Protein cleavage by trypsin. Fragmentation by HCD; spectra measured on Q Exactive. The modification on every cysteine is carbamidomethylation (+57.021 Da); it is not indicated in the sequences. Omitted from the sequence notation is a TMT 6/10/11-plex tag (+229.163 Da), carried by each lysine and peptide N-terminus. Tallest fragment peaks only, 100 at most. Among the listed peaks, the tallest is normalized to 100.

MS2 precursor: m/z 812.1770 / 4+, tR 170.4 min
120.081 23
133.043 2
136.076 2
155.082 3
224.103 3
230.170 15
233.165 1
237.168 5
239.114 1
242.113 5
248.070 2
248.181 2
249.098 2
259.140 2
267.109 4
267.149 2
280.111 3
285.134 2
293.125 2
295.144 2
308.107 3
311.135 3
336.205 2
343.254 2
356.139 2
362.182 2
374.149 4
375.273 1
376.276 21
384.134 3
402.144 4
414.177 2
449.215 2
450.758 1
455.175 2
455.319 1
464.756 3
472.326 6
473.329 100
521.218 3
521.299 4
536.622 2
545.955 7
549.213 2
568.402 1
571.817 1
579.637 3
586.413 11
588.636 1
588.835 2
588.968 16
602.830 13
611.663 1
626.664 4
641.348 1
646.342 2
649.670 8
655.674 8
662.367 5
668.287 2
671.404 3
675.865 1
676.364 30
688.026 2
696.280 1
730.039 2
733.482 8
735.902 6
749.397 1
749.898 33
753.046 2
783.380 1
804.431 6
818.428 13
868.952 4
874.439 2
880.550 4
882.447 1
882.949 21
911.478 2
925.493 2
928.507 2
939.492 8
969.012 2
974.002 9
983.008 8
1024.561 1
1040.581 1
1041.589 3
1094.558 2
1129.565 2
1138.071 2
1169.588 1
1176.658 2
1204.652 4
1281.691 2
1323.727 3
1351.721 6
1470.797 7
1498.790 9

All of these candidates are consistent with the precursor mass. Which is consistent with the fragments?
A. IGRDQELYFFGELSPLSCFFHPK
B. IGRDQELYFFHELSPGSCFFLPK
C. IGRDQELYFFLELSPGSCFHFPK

B. Count the b and y ions that match: 17 for A, 31 for B and 17 for C.

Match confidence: 99%
Ion assignments: 120.081 is Imm-F, 133.043 is Imm-C(cam), 136.076 is Imm-Y, 155.082 is int PG, 224.103 is int SPG-H2O, 230.170 is tag ion, 237.168 is y2^2+, 239.114 is int HE-CO, 242.113 is int SPG, 248.070 is int SC, 249.098 is int HE-H2O, 267.109 is int HE, 267.149 is int FF-CO, 280.111 is int CF-CO, 285.134 is int FH, 295.144 is int FF, 308.107 is int CF, 336.205 is b4^2+, 343.254 is b1, 376.276 is y1, 402.144 is int PGSC, 414.177 is int FHE, 455.175 is int CFF, 455.319 is y2-H2O, 464.756 is b6^2+, 473.329 is y2, 521.299 is b7^2+, 545.955 is b11^3+, 549.213 is int PGSCF, 568.402 is y3-H2O, 586.413 is y3, 588.968 is b12^3+, 602.830 is b8^2+, 626.664 is b13^3+, 641.348 is y9^2+, 655.674 is b14^3+, 671.404 is b4, 675.865 is y10-H2O^2+, 676.364 is b9^2+, 688.026 is b15^3+, 696.280 is int PGSCFF, 733.482 is y4, 749.898 is b10^2+, 818.428 is b11^2+, 880.550 is y5, 882.949 is b12^2+, 911.478 is b6-NH3, 928.507 is b6, 939.492 is b13^2+, 974.002 is b14-H2O^2+, 983.008 is b14^2+, 1024.561 is b7-NH3, 1040.581 is y6, 1041.589 is b7, 1094.558 is b17-H2O^2+, 1176.658 is a8, 1204.652 is b8, 1281.691 is y9, 1323.727 is a9, 1351.721 is b9, 1470.797 is a10, 1498.790 is b10